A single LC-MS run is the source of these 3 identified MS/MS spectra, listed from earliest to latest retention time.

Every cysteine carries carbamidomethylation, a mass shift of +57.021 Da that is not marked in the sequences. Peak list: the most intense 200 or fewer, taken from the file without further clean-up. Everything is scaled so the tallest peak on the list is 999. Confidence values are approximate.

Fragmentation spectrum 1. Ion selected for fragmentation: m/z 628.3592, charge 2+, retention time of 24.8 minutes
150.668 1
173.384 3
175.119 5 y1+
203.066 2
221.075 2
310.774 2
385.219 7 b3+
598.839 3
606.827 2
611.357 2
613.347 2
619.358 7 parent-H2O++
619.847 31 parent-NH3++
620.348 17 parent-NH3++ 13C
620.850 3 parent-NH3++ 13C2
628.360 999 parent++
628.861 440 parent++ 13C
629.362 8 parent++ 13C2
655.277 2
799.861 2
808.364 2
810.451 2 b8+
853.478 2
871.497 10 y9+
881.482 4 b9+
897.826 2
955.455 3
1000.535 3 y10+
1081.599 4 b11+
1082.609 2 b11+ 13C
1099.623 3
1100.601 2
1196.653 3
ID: RVEGPSIAALSR - very high
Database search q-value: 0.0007 | Protein's organism: Ferrimicrobium acidiphilum

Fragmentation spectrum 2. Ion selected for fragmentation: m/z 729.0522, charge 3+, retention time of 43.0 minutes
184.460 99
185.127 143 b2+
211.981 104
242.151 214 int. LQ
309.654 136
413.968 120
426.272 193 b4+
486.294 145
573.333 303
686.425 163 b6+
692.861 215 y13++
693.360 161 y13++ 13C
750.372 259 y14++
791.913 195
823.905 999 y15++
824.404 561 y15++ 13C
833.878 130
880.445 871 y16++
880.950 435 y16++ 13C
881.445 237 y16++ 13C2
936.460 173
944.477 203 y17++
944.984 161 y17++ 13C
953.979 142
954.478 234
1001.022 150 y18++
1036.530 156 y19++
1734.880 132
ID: LALQIFDALVSM[+15.9949]HGLNAEAR - high
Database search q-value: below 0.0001 | Protein's organism: Ferrimicrobium acidiphilum

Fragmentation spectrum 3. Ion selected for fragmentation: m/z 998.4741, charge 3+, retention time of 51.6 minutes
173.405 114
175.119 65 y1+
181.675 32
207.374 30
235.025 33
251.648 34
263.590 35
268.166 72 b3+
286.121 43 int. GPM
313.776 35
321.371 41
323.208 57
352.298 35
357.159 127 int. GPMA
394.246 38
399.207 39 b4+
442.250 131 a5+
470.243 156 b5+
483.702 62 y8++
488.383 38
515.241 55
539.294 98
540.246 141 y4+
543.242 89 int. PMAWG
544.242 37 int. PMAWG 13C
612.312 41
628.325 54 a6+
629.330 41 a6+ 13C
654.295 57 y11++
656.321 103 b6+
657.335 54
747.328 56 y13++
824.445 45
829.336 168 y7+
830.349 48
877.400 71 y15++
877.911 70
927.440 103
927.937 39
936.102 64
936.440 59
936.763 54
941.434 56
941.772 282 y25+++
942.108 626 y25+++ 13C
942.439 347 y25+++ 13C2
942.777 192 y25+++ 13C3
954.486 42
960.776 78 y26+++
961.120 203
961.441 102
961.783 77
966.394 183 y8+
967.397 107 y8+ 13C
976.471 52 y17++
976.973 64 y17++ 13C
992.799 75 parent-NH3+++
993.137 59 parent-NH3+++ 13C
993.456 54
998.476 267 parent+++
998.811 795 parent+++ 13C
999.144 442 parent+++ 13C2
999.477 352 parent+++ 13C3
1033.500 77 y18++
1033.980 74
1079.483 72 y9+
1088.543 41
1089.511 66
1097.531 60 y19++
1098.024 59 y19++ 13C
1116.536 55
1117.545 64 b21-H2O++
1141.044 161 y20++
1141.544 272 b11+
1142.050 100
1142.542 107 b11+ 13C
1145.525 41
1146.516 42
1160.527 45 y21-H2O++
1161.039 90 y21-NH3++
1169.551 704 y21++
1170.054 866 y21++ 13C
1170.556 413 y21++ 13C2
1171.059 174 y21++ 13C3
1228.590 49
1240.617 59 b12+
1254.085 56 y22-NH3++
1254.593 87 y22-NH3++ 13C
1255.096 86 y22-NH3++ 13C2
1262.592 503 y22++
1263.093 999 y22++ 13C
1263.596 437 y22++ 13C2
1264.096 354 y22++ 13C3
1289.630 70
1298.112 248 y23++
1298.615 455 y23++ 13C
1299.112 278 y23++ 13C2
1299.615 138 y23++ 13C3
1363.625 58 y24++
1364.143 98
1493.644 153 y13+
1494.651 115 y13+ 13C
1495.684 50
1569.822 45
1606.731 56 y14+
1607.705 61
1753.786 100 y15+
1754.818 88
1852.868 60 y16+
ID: IGPMAWGSQNVVFLGEDLLHSSDYSDR - very high
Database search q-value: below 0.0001 | Protein's organism: Ferrimicrobium acidiphilum

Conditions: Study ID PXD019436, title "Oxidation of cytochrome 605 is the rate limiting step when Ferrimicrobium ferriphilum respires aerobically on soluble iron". Sample organism: Ferrimicrobium acidiphilum DSM 19497. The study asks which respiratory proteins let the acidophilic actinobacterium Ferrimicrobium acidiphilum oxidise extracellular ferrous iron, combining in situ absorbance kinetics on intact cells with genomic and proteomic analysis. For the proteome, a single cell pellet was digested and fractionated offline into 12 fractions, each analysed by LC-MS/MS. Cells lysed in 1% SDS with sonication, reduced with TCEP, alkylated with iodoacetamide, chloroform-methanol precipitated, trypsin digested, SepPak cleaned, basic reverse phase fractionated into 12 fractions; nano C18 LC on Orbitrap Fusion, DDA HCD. Sample conditions: strain: DSM 19497; material: cells. Digestion enzyme: trypsin. Acquisition: HCD on Orbitrap Fusion.